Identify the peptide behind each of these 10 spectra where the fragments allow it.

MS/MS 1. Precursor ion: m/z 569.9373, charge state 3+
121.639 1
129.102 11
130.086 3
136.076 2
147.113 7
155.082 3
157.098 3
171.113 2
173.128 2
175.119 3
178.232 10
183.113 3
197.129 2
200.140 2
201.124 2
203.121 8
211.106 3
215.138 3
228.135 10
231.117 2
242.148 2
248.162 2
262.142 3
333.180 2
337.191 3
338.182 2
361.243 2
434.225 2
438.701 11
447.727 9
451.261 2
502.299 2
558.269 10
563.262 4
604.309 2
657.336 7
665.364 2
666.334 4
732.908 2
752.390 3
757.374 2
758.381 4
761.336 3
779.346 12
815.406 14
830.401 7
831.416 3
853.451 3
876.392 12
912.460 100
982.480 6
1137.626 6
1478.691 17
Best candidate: LSLHSYEPSEETADK as its M+2 isotope [99%]
Protein: Pseudouridylate synthase 1 homolog (LOC113501703, A0A7E5WEX5)
Position in protein: 405-419
Observed mass: 1706.790 Da (M+2 peak)
Peak identities:
m/z 129.102: y1-H2O
m/z 130.086: y1-NH3
m/z 136.076: immonium Y
m/z 147.113: y1
m/z 173.128: a2
m/z 183.113: b2-H2O
m/z 201.124: b2
m/z 262.142: y2
m/z 333.180: y3
m/z 338.182: internal SLH
m/z 434.225: y4
m/z 438.701: y8^2
m/z 451.261: b4
m/z 563.262: y5
m/z 761.336: y7-H2O
m/z 779.346: y7
m/z 830.401: b7
m/z 876.392: y8

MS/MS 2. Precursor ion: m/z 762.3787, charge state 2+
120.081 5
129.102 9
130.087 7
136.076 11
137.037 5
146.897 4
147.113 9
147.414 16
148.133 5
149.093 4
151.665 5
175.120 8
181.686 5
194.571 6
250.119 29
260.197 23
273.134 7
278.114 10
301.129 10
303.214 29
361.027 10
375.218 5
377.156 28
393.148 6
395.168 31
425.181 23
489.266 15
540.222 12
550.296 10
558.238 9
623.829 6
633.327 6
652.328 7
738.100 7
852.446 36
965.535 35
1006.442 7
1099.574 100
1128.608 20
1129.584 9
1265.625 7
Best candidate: EQHYISIYNDLK as its M+1 isotope [99%]
Protein: Lysosomal-trafficking regulator (LOC113497450, A0A7E5VWT8)
Position in protein: 2999-3010
Observed mass: 1522.743 Da (M+1 peak)
Peak identities:
m/z 129.102: y1-H2O
m/z 130.087: y1-NH3
m/z 136.076: immonium Y
m/z 147.113: y1
m/z 250.119: internal YN-CO
m/z 260.197: y2
m/z 273.134: internal HY-CO
m/z 278.114: internal YN
m/z 301.129: internal HY
m/z 375.218: y3
m/z 377.156: b3-H2O
m/z 395.168: b3
m/z 489.266: y4
m/z 540.222: b4-H2O
m/z 558.238: b4
m/z 633.327: y10^2
m/z 652.328: y5
m/z 852.446: y7
m/z 965.535: y8
m/z 1128.608: y9

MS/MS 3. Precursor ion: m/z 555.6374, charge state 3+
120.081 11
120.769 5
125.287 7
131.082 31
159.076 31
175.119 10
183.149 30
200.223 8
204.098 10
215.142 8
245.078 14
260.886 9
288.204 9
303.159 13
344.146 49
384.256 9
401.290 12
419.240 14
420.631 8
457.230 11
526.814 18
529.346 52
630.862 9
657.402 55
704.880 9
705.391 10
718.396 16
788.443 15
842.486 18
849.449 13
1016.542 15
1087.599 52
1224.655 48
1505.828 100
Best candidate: ASPALHADLMQQLLR as its M+1 isotope [99%]
Protein: Bromodomain adjacent to zinc finger domain protein 1A (LOC113504729, A0A7E5WQD0)
Position in protein: 1295-1309
Observed mass: 1663.890 Da (M+1 peak)
Peak identities:
m/z 131.082: a2
m/z 159.076: b2
m/z 175.119: y1
m/z 288.204: y2
m/z 384.256: y3-NH3
m/z 401.290: y3
m/z 419.240: internal PALH
m/z 529.346: y4
m/z 657.402: y5
m/z 704.880: y12^2
m/z 788.443: y6
m/z 1016.542: y8
m/z 1087.599: y9
m/z 1224.655: y10
m/z 1505.828: y13

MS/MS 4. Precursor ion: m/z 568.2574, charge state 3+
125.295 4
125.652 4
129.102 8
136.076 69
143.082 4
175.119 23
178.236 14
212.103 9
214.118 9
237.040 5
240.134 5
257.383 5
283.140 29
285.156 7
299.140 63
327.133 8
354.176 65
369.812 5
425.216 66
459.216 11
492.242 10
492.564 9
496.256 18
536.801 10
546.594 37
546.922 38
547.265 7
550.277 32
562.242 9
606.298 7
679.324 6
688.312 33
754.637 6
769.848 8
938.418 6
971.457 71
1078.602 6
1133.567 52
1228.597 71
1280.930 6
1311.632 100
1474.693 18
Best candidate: YYM[+15.9949]EKPESDRPDR as its M+1 isotope [99%]
Observed mass: 1701.750 Da (M+1 peak)
Peak identities:
m/z 136.076: immonium Y
m/z 175.119: y1
m/z 299.140: a2
m/z 327.133: b2
m/z 459.216: y11^3
m/z 550.277: y9^2
m/z 562.242: precursor-NH3^3
m/z 688.312: y11^2
m/z 769.848: y12^2
m/z 971.457: y8
m/z 1228.597: y10
m/z 1311.632: y11-CH4SO
m/z 1474.693: y12-CH4SO

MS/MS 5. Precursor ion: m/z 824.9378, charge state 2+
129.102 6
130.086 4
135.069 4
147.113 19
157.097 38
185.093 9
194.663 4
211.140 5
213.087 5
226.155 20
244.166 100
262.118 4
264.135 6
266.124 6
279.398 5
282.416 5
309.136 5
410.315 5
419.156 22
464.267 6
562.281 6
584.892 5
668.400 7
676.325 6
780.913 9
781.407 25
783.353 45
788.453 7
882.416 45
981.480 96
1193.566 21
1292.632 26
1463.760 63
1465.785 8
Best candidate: [+27.9949]-NFEVHQVVPDVIPK [75%]; something else [25%]
Observed mass: 1647.861 Da
Peak identities:
m/z 129.102: y1-H2O
m/z 130.086: y1-NH3
m/z 147.113: y1
m/z 185.093: internal PD-CO
m/z 213.087: internal PD
m/z 226.155: y2-H2O
m/z 244.166: y2
m/z 262.118: a2
m/z 266.124: internal HQ
m/z 419.156: b3
m/z 668.400: y6
m/z 783.353: b6
m/z 882.416: b7
m/z 981.480: b8
m/z 1193.566: b10
m/z 1292.632: b11

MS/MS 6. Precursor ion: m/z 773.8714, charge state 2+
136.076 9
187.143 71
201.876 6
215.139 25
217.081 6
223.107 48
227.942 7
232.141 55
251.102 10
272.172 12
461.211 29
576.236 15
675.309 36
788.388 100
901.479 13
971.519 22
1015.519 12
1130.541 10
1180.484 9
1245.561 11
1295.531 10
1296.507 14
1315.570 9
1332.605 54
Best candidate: TLSDDNILVDNN[+0.9840]GR [98%]
Observed mass: 1545.728 Da
Peak identities:
m/z 187.143: a2
m/z 215.139: b2
m/z 232.141: y2
m/z 461.211: y4
m/z 576.236: y5
m/z 675.309: y6
m/z 788.388: y7
m/z 901.479: y8
m/z 971.519: b9
m/z 1015.519: y9
m/z 1130.541: y10
m/z 1245.561: y11
m/z 1315.570: y12-NH3
m/z 1332.605: y12

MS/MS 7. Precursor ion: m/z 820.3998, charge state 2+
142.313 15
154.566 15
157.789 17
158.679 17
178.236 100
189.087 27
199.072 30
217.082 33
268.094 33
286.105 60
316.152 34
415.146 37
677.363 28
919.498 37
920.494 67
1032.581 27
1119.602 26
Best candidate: DTSESSILETANLMK as its M+1 isotope [90%]
Protein: Uncharacterized protein LOC113501025 (LOC113501025, A0A7E5WBK5)
Position in protein: 82-96
Observed mass: 1638.785 Da (M+1 peak)
Peak identities:
m/z 189.087: a2
m/z 199.072: b2-H2O
m/z 217.082: b2
m/z 286.105: b3-H2O
m/z 415.146: b4-H2O
m/z 677.363: y6
m/z 919.498: y8
m/z 920.494: y8 iso1
m/z 1032.581: y9
m/z 1119.602: y10

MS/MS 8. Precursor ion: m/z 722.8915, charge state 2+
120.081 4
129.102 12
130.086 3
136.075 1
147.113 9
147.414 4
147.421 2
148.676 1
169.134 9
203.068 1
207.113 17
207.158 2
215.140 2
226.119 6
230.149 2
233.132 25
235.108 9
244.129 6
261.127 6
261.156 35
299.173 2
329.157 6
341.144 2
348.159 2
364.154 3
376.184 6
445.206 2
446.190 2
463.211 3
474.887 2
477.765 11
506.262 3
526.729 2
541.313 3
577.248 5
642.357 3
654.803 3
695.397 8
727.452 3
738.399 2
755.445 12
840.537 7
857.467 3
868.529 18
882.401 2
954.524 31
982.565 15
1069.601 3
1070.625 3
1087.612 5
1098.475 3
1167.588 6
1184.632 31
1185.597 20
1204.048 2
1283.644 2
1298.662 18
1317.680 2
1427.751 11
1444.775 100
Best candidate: RGDVLTLLNSN[+0.9840]NK [99%]
Observed mass: 1443.768 Da
Peak identities:
m/z 129.102: y1-H2O
m/z 130.086: y1-NH3
m/z 147.113: y1
m/z 244.129: y2-NH3
m/z 261.156: y2
m/z 329.157: b3
m/z 376.184: y3
m/z 445.206: y4-H2O
m/z 446.190: y4-NH3
m/z 463.211: y4
m/z 541.313: b5
m/z 577.248: y5
m/z 642.357: b6
m/z 755.445: b7
m/z 868.529: b8
m/z 982.565: b9
m/z 1069.601: b10
m/z 1167.588: b11-NH3
m/z 1184.632: b11
m/z 1298.662: b12
m/z 1444.775: precursor

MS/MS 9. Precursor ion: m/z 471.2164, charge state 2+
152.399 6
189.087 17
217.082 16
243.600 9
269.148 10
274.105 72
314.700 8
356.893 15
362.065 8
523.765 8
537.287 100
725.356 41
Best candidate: SEGMPHQR [65%]; something else [35%]
Observed mass: 940.418 Da
Peak identities:
m/z 189.087: a2
m/z 217.082: b2
m/z 269.148: y4^2
m/z 274.105: b3
m/z 537.287: y4
m/z 725.356: y6

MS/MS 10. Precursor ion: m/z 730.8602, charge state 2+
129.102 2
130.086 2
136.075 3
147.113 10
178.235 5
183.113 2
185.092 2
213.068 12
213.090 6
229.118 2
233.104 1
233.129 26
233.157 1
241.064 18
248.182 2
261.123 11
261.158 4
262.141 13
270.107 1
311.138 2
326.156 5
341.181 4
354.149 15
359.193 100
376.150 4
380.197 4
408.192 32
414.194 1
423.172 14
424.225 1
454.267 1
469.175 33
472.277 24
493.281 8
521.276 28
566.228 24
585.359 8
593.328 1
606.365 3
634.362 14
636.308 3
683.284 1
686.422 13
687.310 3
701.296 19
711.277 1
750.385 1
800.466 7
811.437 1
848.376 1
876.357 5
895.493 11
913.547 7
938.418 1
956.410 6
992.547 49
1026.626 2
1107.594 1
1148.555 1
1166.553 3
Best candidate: C[+39.9949]PLDPYFIIPDK [75%]; something else [25%]
Observed mass: 1459.706 Da
Peak identities:
m/z 129.102: y1-H2O
m/z 130.086: y1-NH3
m/z 136.075: immonium Y
m/z 147.113: y1
m/z 213.068: a2
m/z 229.118: internal LD
m/z 233.129: internal PY-CO
m/z 241.064: b2
m/z 261.123: internal PY
m/z 261.158: internal FI
m/z 262.141: y2
m/z 311.138: internal YF
m/z 326.156: a3
m/z 341.181: y3-H2O
m/z 354.149: b3
m/z 359.193: y3
m/z 376.150: internal DPY
m/z 408.192: internal PYF
m/z 424.225: internal YFI
m/z 454.267: y4-H2O
m/z 469.175: b4
m/z 472.277: y4
m/z 521.276: internal PYFI
m/z 566.228: b5
m/z 585.359: y5
m/z 634.362: internal PYFII
m/z 711.277: b6-H2O
m/z 876.357: b7
m/z 895.493: y7
m/z 992.547: y8

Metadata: Organisms in this study: Spodoptera frugiperda and Trichoplusia ni. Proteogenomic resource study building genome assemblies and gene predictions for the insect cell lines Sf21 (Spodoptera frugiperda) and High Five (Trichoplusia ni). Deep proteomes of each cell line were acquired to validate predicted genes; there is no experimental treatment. Enzyme used for proteolysis: trypsin. Fragments with a clear isotope pattern were recalculated as singly charged ions.